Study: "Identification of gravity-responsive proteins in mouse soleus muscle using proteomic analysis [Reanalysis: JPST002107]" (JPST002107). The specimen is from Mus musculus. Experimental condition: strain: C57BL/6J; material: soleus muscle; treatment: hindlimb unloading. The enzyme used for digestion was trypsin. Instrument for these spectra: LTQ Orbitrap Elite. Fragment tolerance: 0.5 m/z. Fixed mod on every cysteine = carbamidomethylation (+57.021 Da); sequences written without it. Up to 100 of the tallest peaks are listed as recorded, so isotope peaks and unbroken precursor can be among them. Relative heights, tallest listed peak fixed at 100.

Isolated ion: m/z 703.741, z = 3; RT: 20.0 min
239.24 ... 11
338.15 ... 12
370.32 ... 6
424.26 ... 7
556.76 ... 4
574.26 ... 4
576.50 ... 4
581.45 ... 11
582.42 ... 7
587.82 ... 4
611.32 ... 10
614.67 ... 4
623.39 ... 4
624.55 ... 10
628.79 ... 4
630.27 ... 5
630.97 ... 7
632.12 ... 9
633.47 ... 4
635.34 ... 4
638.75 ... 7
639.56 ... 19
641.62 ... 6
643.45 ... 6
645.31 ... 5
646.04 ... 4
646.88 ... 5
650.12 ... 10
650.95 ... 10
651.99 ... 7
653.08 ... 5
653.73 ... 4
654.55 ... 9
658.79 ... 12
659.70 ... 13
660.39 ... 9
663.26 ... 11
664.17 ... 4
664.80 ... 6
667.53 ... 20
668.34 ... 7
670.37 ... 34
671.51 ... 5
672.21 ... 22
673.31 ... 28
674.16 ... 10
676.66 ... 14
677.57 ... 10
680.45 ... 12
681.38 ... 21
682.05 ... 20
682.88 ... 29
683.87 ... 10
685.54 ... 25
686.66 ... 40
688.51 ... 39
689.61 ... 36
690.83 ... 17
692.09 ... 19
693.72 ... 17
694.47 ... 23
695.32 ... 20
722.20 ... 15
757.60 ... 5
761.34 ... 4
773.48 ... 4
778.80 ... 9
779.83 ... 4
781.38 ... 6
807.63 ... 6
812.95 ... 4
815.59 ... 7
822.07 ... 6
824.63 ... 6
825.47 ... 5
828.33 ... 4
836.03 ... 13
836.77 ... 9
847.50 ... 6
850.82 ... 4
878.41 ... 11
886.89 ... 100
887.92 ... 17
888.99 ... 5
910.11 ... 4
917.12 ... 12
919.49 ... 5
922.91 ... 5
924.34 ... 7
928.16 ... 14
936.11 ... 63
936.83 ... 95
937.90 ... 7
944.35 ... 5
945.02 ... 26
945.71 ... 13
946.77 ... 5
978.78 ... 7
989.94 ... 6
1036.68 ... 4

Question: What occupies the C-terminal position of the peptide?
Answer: Arginine (R)

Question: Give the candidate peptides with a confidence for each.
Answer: THVTNNPGTVKIPPKRPPR (99%)

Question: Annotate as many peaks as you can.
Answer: y_7 (847.50); y_12++ (673.31); y_13++ (722.20); y_15++ (836.03); y_16++ (886.89); y_17++ (936.11); y_17+++ (624.55); y_18+++ (670.37); b_2 (239.24); b_3 (338.15); b_12++ (632.12); b_13++ (680.45)

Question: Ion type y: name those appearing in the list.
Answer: y7, y12, y13, y15, y16, y17 and y18.

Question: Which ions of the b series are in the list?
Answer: b2, b3, b12 and b13.

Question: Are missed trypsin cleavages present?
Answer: 2; cleavage was missed after K11 and K15.

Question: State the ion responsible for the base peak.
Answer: You are looking at y_16++ at m/z 886.89, which corresponds to the last 16 residues (TNNPGTVKIPPKRPPR), charge 2+.